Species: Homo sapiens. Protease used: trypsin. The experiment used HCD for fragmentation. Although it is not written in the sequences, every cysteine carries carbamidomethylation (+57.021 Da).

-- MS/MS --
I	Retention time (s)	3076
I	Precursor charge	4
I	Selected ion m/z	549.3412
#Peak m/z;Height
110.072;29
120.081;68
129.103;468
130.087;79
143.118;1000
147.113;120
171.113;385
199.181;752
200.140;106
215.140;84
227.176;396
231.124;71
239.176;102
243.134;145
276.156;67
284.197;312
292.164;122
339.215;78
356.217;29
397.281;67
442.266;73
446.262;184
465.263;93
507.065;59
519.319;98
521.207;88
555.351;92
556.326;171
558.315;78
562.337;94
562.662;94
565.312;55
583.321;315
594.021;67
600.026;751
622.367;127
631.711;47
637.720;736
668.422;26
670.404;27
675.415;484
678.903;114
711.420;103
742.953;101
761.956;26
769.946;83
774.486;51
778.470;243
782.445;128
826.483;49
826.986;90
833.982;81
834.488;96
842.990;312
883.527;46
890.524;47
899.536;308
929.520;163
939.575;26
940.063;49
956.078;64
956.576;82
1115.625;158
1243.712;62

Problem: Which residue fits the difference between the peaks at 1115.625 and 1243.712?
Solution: Gap 128.087: lysine (K), residue mass 128.095.

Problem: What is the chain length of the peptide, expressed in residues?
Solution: Residue count: 20.

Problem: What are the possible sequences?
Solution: GLLLLEAKLKSVFAKHGLEK (99%)

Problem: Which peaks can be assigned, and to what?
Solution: {"y1": 147.113, "y2": 276.156, "y4": 446.262, "y5": 583.321, "y5²⁺": 292.164, "y6": 711.420, "y8": 929.520, "y8²⁺": 465.263, "y10": 1115.625, "y10²⁺": 558.315, "y11": 1243.712, "y11²⁺": 622.367, "y12²⁺": 678.903, "y13²⁺": 742.953, "y14²⁺": 778.470, "y14³⁺": 519.319, "y15²⁺": 842.990, "y15³⁺": 562.337, "y16²⁺": 899.536, "y16³⁺": 600.026, "y17²⁺": 956.078, "y17³⁺": 637.720, "y18³⁺": 675.415, "b2": 171.113, "b3": 284.197, "b4": 397.281, "y1-H2O": 129.103, "y1-NH3": 130.087, "y5-H2O": 565.312, "y15-H2O²⁺": 833.982, "y16-H2O²⁺": 890.524, "a2": 143.118, "internal-LL-CO": 199.181, "internal-AK": 200.140, "internal-LE-CO": 215.140, "internal-LL": 227.176, "internal-LE": 243.134, "internal-LLE": 356.217, "internal-LEAK": 442.266, "imm(H)": 110.072, "imm(F)": 120.081, "y15-H2O²⁺ 13C": 834.488, "y17²⁺ 13C": 956.576}

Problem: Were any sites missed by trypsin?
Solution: 3 skipped, after K8, K10 and K15.

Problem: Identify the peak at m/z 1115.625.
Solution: The ion y10 accounts for m/z 1115.625: the last 10 residues (SVFAKHGLEK), charge 1+.

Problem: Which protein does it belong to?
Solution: GrpE protein homolog 2, mitochondrial (GRPEL2, Q8TAA5), residues 146 to 165.

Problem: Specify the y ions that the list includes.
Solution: y1, y2, y4, y5, y6, y8, y10, y11, y12, y13, y14, y15, y16, y17 and y18.